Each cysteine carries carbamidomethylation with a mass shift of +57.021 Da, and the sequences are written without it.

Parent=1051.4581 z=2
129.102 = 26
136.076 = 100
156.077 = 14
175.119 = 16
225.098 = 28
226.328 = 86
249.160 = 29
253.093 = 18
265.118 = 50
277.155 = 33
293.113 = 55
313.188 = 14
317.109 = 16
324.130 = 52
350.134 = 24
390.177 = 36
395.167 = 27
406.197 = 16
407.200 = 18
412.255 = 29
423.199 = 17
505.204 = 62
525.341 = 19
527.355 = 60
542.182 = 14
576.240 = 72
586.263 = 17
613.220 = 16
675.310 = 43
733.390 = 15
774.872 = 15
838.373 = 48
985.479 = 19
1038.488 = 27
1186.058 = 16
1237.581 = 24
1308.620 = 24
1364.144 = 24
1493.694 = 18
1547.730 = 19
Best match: YEGSGDGGAAAQSLYVAN(deam)HAY - 0.99
Elemental formula: C91H128N24O34
Theoretical neutral mass: 2100.9025 Da
Precursor error: -0.4 ppm
Explained intensity: 64%
Backbone bonds with an ion: 11 of 20
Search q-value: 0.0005
Protein match: Fructose-bisphosphate aldolase C (Aldoc, P09117)
Position in protein: 343-363
Measured neutral mass: 2100.902 Da
Identified fragments: imm. Y at 136.076, y5 at 576.240, y4 at 505.204, b2 at 293.113, int. AN(deam)H at 324.130, a2 at 265.118, y7 at 838.373, y6 at 675.310, y3 at 390.177, int. LY at 277.155, int. LY-CO at 249.160, int. N(deam)H-CO at 225.098, y9 at 1038.488, int. AN(deam)HA at 395.167, y11 at 1237.581, y12 at 1308.620, b3 at 350.134, int. N(deam)H at 253.093, y15 at 1493.694, int. VAN(deam)H at 423.199, int. GSGD at 317.109

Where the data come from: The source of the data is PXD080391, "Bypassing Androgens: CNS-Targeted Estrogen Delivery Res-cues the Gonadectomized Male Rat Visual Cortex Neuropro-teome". Taxon: Rattus norvegicus. Sample conditions: strain: Brown Norway; material: visual cortex; treatment: orchiectomy. Peptides were generated by digestion with trypsin. Acquired on Orbitrap Exploris 480.